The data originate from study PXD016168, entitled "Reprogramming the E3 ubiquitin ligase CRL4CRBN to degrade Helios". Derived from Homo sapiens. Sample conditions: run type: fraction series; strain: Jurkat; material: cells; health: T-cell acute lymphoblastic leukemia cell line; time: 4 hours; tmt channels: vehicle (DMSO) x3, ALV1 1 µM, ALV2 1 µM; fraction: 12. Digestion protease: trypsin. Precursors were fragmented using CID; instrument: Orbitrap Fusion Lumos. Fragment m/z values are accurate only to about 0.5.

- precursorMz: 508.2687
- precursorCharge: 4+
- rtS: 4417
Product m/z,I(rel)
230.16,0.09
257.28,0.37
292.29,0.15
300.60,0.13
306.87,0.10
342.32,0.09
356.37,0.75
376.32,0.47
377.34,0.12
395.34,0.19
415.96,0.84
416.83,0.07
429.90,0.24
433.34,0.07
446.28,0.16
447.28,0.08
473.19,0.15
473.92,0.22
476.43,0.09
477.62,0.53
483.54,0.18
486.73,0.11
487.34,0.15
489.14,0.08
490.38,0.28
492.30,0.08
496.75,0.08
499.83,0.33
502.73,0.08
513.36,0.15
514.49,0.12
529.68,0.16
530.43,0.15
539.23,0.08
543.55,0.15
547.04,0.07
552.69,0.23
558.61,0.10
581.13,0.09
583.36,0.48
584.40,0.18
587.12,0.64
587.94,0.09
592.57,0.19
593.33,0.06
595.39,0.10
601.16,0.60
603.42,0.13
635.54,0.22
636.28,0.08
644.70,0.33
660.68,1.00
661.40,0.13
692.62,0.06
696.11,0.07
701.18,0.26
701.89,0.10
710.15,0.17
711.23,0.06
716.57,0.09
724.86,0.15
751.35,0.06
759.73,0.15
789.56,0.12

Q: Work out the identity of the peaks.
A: 376.32 y(1) +K[TMT6plex]; 513.36 y(2) +H; 257.28 y(2)^2+; 415.96 y(5)^2+ +SMV; 473.19 y(6)^2+ +D; 587.12 y(8)^2+ +NI; 660.68 y(9)^2+ +F; 446.28 b(2) +[TMT6plex]-SE; 583.36 b(3) +H; 292.29 b(3)^2+; 356.37 b(4)^2+ +Q; 429.90 b(5)^2+ +F; 486.73 b(6)^2+ +N; 543.55 b(7)^2+ +I; 601.16 b(8)^2+ +D; 644.70 b(9)^2+ +S; 710.15 b(10)^2+ +M; 759.73 b(11)^2+ +V; 595.39 y(3)-17; 377.34 y(1) isotope; 584.40 b(3) isotope

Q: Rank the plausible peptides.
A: [TMT6plex]-SEHQFNIDSMVHK[TMT6plex] (confidence 99%)